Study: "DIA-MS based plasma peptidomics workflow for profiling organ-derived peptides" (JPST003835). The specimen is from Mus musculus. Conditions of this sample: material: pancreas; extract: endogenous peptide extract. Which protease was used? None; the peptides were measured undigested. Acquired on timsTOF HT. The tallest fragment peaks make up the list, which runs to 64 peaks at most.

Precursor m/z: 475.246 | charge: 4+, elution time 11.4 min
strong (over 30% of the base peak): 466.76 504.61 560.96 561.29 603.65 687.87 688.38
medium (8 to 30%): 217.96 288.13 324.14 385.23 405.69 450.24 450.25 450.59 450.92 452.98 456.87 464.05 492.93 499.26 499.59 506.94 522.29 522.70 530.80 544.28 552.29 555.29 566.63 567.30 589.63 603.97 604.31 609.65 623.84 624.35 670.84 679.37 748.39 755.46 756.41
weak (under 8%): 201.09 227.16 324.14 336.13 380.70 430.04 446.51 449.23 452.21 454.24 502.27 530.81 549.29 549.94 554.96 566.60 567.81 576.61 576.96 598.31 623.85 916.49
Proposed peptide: AEWHQWKSTHRRLY [firm]
Modifications: none | Elemental formula: C87H124N28O21 | Calculated monoisotopic mass: 1896.9496 Da | Intensity explained: 40% | Bond coverage: 7 of 13 | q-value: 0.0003 | From protein: Procathepsin L (Ctsl, P06797) | Location: 27-40 | Species: Mus musculus
Annotation: 201.09: b2; 452.21: int WHQ; 454.24: int KSTH; 466.76: y7^2; 504.61: y11^3; 522.29: y8-NH3^2; 530.80: y8^2; 566.63: y12^3; 609.65: y13^3; 623.84: y9^2; 679.37: y10-NH3^2; 687.87: y10^2; 688.38: y10^2 M+1; 756.41: y11^2